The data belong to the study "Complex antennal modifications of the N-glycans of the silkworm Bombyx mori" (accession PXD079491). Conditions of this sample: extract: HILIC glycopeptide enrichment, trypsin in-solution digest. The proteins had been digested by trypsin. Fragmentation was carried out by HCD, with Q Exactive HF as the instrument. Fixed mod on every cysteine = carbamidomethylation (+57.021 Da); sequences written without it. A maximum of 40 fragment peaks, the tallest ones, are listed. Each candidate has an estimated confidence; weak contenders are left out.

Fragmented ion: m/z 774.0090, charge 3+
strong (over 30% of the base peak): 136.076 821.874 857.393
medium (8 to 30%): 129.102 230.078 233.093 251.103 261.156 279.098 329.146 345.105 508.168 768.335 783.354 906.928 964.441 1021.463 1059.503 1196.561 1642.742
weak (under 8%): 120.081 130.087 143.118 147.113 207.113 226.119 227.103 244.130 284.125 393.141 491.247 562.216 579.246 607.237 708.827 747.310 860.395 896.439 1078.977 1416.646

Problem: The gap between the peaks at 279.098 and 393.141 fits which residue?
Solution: Measured gap 114.043 versus residue mass 114.043: a match to asparagine (N).

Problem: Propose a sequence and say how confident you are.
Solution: YDNDVAPEGYHYLYETENK
Estimated confidence: confident

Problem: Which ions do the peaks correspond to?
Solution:
m/z 129.102: y1-H2O
m/z 130.087: y1-NH3
m/z 136.076: immonium Y
m/z 147.113: y1
m/z 227.103: int(PE)
m/z 230.078: int(DN)
m/z 244.130: y2-NH3
m/z 251.103: a2
m/z 261.156: y2
m/z 279.098: b2
m/z 284.125: int(PEG)
m/z 329.146: int(NDV)
m/z 345.105: int(DND)
m/z 393.141: b3
m/z 491.247: y4
m/z 508.168: b4
m/z 579.246: a5
m/z 607.237: b5
m/z 708.827: y11 2+
m/z 747.310: int(PEGYHY)
m/z 768.335: p-NH3 3+
m/z 783.354: y6
m/z 821.874: y13 2+
m/z 857.393: y14 2+
m/z 896.439: y7
m/z 906.928: y15 2+
m/z 964.441: y16 2+
m/z 1021.463: y17 2+
m/z 1059.503: y8
m/z 1078.977: y18 2+
m/z 1196.561: y9
m/z 1416.646: y11
m/z 1642.742: y13

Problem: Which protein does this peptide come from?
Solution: Larval cuticle protein LCP-30 (LCP30, Q08738), residues 166 to 184; number of other genes with the same peptide: 1.